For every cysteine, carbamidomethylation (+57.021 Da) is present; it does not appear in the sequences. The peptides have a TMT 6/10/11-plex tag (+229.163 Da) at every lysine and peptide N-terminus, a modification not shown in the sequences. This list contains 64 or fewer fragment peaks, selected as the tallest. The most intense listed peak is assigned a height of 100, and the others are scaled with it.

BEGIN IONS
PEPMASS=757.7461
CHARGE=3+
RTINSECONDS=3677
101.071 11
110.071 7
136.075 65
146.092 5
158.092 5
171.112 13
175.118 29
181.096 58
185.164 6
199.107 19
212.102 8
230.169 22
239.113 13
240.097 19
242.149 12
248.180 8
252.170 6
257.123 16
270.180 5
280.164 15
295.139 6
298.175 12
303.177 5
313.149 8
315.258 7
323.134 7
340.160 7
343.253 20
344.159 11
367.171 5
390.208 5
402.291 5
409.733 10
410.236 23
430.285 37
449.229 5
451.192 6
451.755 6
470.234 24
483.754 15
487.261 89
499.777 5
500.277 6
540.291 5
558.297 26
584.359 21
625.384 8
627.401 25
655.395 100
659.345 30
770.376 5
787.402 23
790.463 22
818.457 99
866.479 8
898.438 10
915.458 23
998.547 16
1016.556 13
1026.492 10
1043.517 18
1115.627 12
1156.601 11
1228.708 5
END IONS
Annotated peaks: {"175.118": "y1", "303.177": "y2", "390.208": "y3", "487.261": "y4", "558.297": "y5", "659.345": "y6", "787.402": "y7", "915.458": "y8", "1043.517": "y9", "1156.601": "y10", "343.253": "b1", "430.285": "b2", "584.359": "b4", "655.395": "b5", "818.457": "b6", "1016.556": "b8", "1115.627": "b9", "1228.708": "b10", "158.092": "y1-NH3", "470.234": "y4-NH3", "540.291": "y5-H2O", "770.376": "y7-NH3", "898.438": "y8-NH3", "449.229": "y8-H2O++", "1026.492": "y9-NH3", "998.547": "b8-H2O", "315.258": "a1", "402.291": "a2", "627.401": "a5", "790.463": "a6", "171.112": "PT-CO internal", "181.096": "PT-H2O internal", "199.107": "PT internal", "242.149": "IQ internal", "257.123": "QQ internal", "280.164": "PTV-H2O internal", "295.139": "PSQ-H2O internal", "298.175": "PTV internal", "313.149": "PSQ internal", "101.071": "Q immonium", "136.075": "Y immonium", "230.169": "intact tag"}
Best candidate: LSPGAYPTVIQQQTAPSQR
Estimated probability: 99%
Modifications: only the fixed ones
Molecular formula: C97[13C]4H164N27[15N]O31
Theoretical neutral mass: 2270.2222 Da
Precursor error: -2.5 ppm
Intensity explained: 83%
Backbone bonds with an ion: 16 of 18
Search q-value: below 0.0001
Observed mass: 2270.216 Da

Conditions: The material is from Mus musculus. Sample conditions: material: CD4+ T cell blasts; extract: streptavidin affinity purification; mixed: p110δ-AviTag vs control pull-down, unstimulated vs TCR-stimulated. Protease used: trypsin. Instrument = Q Exactive Plus; fragmentation = HCD.